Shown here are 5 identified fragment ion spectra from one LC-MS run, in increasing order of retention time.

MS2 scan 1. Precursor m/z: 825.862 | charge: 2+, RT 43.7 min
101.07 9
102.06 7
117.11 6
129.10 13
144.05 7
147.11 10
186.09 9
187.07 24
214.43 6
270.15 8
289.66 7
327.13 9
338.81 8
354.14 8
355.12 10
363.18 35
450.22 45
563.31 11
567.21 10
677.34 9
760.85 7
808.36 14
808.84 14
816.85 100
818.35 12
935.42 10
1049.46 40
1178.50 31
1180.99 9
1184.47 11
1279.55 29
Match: QGGETENEENLSSEK (confidence 99%)
Mods: none
Elemental formula: C64H103N19O32
Precursor neutral mass: 1649.709 Da
Peak labels:
y1 +K: 147.11
y3 +SE: 363.18
y4 +S: 450.22
y5 +L: 563.31
y6 +N: 677.34
y8 +EE: 935.42
y9 +N: 1049.46
y10 +E: 1178.50
y11 +T: 1279.55
b2 +QG: 186.09
y1-H2O: 129.10
b4-H2O: 354.14
b4-NH3: 355.12
b11-NH3: 1184.47
a1: 101.07
parent-H2O++: 816.85
int. GE: 187.07
Imm-E: 102.06

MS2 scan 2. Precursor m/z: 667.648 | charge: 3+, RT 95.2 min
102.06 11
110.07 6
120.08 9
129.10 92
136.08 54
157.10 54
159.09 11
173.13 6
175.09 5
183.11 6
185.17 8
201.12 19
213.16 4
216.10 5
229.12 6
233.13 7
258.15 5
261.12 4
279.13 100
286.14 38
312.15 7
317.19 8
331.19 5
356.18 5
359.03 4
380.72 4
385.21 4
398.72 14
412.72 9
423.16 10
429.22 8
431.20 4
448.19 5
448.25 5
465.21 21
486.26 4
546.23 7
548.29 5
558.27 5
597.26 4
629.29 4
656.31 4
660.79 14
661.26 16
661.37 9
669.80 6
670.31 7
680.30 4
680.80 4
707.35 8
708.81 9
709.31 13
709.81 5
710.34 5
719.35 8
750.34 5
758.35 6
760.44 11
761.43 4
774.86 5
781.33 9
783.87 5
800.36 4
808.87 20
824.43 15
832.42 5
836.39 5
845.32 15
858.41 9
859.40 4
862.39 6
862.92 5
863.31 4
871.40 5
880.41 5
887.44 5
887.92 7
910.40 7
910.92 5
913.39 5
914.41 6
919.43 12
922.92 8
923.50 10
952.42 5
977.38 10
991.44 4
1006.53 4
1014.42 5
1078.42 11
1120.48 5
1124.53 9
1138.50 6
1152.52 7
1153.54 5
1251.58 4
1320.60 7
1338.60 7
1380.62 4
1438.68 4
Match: GVEVTVGHEQEEGGKWPY (confidence 99%)
Mods: none
Elemental formula: C89H129N23O30
Precursor neutral mass: 1999.922 Da
Peak labels:
y2 +PY: 279.13
y3 +W: 465.21
y6 +GGK: 707.35
y7 +E: 836.39
y11++: 680.30
y12++ +G: 708.81
y13++ +V: 758.35
y14++ +T: 808.87
y15++ +V: 858.41
y16++ +E: 922.92
b2 +GV: 157.10
b3 +E: 286.14
b4 +V: 385.21
b5 +T: 486.26
y2-H2O: 261.12
y14-NH3++: 800.36
y16-NH3++: 914.41
a2: 129.10
a3: 258.15
int. VT-CO: 173.13
int. VT-H2O: 183.11
int. VT: 201.12
int. VE: 229.12
int. GGKW: 429.22
Imm-E: 102.06
Imm-H: 110.07
Imm-Y: 136.08
Imm-W: 159.09
y11++ iso1: 680.80
y12++ iso1: 709.31

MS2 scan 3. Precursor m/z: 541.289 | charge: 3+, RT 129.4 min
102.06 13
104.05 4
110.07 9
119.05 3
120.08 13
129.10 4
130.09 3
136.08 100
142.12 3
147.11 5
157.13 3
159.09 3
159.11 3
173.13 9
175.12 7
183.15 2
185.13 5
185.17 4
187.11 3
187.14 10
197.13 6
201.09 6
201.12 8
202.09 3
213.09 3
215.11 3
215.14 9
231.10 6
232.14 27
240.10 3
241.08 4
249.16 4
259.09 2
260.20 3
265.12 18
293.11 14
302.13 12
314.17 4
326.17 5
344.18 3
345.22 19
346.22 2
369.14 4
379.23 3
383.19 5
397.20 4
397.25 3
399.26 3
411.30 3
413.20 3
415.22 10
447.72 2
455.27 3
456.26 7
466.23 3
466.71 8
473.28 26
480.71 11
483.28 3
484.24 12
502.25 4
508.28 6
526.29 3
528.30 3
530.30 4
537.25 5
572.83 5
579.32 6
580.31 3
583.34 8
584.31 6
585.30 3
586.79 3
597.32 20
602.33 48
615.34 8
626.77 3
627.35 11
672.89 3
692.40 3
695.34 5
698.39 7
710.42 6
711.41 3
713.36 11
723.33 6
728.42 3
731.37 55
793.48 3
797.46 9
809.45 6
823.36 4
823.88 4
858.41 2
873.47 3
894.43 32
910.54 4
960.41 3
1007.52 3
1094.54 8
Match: LTEALSLYEEQLGR (confidence 99%)
Mods: none
Elemental formula: C71H116N18O25
Precursor neutral mass: 1620.845 Da
Peak labels:
y1 +R: 175.12
y2 +G: 232.14
y3 +L: 345.22
y4 +Q: 473.28
y5 +E: 602.33
y6 +E: 731.37
y7 +Y: 894.43
y7++: 447.72
y8 +L: 1007.52
y9 +S: 1094.54
b2 +LT: 215.14
b3 +E: 344.18
b4 +A: 415.22
b5 +L: 528.30
b6 +S: 615.34
b7 +L: 728.42
y2-NH3: 215.11
y4-NH3: 456.26
y5-H2O: 584.31
y5-NH3: 585.30
y6-H2O: 713.36
b2-H2O: 197.13
b3-H2O: 326.17
b6-H2O: 597.32
b8-H2O: 873.47
a2: 187.14
int. AL-CO: 157.13
int. LS-CO: 173.13
int. AL: 185.13
int. EA: 201.09
int. LS: 201.12
int. TE-H2O: 213.09
int. TE: 231.10
int. EE-H2O: 241.08
int. EE: 259.09
int. YE-CO: 265.12
int. YE: 293.11
int. TEA: 302.13
int. EAL: 314.17
Imm-E: 102.06
Imm-Y: 136.08

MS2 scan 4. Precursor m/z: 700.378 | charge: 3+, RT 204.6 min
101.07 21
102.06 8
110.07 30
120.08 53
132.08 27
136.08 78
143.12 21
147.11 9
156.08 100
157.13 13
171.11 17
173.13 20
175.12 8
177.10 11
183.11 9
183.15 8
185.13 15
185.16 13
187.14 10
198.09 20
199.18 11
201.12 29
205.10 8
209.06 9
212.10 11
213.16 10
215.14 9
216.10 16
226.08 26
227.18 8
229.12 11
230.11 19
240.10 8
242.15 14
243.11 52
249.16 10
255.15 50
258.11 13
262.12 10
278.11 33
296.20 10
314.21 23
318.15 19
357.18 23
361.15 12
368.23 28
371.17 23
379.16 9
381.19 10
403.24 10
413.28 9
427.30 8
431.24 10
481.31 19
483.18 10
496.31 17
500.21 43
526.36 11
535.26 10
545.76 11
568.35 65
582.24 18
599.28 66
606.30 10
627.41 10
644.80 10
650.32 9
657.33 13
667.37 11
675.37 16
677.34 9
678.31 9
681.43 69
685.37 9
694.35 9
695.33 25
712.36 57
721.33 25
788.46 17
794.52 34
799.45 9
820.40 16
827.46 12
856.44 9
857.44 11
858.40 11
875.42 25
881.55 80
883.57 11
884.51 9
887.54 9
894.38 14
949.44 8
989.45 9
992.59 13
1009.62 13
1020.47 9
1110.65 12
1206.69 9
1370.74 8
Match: NQQEVIYNTQSLLSLLVH (confidence 99%)
Mods: none
Elemental formula: C93H151N25O30
Precursor neutral mass: 2098.112 Da
Peak labels:
y1 +H: 156.08
y2 +V: 255.15
y3 +L: 368.23
y4 +L: 481.31
y5 +S: 568.35
y6 +L: 681.43
y7 +L: 794.52
y8 +S: 881.55
y10 +TQ: 1110.65
b2 +NQ: 243.11
b3 +Q: 371.17
b4 +E: 500.21
b5 +V: 599.28
b6 +I: 712.36
b7 +Y: 875.42
y11-H2O: 1206.69
y12-NH3: 1370.74
y12-H2O++: 685.37
b2-NH3: 226.08
b4-NH3: 483.18
b6-H2O: 694.35
b6-NH3: 695.33
b7-NH3: 858.40
int. SL-CO: 173.13
int. SL-H2O: 183.11
int. VI-CO: 185.16
int. NT-H2O: 198.09
int. LL-CO: 199.18
int. SL: 201.12
int. TQ-H2O: 212.10
int. VI: 213.16
int. NT: 216.10
int. LL: 227.18
int. EV: 229.12
int. TQ: 230.11
int. QE-H2O: 240.10
int. QE: 258.11
int. YN: 278.11
int. SLL-H2O: 296.20
int. SLL: 314.21
int. QEV: 357.18
int. YNT-H2O: 361.15
int. YNT: 379.16
int. SLLV: 413.28
Imm-Q: 101.07
Imm-E: 102.06
Imm-H: 110.07
Imm-Y: 136.08

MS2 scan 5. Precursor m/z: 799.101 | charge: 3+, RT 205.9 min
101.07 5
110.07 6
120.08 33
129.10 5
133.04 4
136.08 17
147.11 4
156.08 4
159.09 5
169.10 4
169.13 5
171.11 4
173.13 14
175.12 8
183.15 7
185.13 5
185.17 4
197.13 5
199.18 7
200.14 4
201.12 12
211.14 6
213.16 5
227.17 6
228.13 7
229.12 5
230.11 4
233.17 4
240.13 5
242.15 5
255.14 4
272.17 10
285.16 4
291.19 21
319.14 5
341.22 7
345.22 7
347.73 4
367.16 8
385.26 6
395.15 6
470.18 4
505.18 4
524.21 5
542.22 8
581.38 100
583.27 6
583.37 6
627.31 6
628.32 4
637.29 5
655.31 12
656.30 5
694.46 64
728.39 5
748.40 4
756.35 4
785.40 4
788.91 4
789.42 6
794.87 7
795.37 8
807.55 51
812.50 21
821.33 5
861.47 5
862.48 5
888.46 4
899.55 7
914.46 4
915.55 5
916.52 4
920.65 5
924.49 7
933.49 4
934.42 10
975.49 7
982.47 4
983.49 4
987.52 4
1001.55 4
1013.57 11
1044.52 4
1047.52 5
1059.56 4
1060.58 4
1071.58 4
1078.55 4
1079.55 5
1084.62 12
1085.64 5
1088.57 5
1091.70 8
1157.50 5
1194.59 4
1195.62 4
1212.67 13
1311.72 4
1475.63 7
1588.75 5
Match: SSGYFITQDSAFGNLILPVLPR (confidence 90%)
Mods: none
Elemental formula: C111H171N27O32
Precursor neutral mass: 2394.281 Da
Peak labels:
y1 +R: 175.12
y2 +P: 272.17
y3 +L: 385.26
y5 +PV: 581.38
y5++: 291.19
y6 +L: 694.46
y6++: 347.73
y7 +I: 807.55
y10 +GNL: 1091.70
b4: 395.15
b5 +F: 542.22
b6 +I: 655.31
b7 +T: 756.35
b11: 1157.50
b14 +FGN: 1475.63
b15 +L: 1588.75
y2-NH3: 255.14
y16-NH3++: 862.48
b5-H2O: 524.21
b6-H2O: 637.29
a4: 367.16
a6: 627.31
int. PV-CO: 169.13
int. LP-CO: 183.15
int. VL-CO: 185.17
int. PV: 197.13
int. LI-CO: 199.18
int. NL-CO: 200.14
int. LP: 211.14
int. VL: 213.16
int. LI: 227.17
int. NL: 228.13
int. TQ: 230.11
int. GNL: 285.16
int. FGN: 319.14
int. NLI: 341.22
Imm-Q: 101.07
Imm-F: 120.08
Imm-Y: 136.08

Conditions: Biological source: Homo sapiens. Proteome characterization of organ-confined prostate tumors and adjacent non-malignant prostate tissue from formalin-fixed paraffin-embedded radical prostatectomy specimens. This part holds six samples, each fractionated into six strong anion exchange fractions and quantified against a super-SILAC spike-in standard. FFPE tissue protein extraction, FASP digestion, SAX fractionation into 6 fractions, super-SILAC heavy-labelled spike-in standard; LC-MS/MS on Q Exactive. Fragmentation method: HCD.